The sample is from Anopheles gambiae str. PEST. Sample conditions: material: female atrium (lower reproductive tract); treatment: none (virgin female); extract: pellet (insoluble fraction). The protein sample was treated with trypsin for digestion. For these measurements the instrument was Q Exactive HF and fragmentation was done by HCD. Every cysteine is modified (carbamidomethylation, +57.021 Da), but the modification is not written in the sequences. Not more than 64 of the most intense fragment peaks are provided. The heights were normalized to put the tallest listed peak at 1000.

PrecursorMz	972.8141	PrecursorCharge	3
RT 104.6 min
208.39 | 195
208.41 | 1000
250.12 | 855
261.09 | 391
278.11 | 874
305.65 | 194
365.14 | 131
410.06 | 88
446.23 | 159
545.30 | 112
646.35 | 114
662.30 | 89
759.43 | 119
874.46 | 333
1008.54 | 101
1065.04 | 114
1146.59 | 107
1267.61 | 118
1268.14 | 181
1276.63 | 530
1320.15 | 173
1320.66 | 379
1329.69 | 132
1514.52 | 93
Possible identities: none found
Measured neutral mass: 2915.420 Da